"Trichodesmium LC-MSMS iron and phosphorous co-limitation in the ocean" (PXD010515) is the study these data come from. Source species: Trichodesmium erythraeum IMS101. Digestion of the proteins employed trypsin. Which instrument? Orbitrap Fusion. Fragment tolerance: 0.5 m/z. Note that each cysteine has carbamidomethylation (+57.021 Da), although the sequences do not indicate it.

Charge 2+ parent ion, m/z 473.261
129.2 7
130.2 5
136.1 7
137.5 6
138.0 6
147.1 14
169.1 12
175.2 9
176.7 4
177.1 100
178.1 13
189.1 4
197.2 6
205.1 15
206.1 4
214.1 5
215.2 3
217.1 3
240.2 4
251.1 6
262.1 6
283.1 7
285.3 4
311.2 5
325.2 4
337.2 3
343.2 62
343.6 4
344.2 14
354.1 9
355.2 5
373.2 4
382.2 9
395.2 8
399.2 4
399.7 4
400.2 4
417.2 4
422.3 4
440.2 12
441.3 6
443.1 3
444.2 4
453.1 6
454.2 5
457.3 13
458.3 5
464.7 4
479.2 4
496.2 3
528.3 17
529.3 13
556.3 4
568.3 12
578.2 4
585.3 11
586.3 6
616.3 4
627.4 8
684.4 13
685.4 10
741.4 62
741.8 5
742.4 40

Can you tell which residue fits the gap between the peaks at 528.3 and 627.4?
Here the gap is 99.1, a match for valine (V) with its residue mass of 99.1.

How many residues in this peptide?
10 residues in total.

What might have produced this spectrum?
GFGGVANPVK
Chance of being right: 99%

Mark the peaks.
147.1 y1; 177.1 a2; 205.1 b2; 262.1 b3; 325.2 y3-H2O; 343.2 y3; 440.2 y4-NH3; 457.3 y4; 458.3 y4 isotope; 528.3 y5; 585.3 b7-H2O; 627.4 y6; 684.4 y7; 741.4 y8

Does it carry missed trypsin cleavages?
None were missed.

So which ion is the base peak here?
The peak at m/z 177.1 is assigned to a2, which represents the first 2 residues (GF), charge 1+, minus CO.

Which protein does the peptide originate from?
RP ribonucleotide reductase-like (Tery_0428, Q119D6), residues 77 to 86.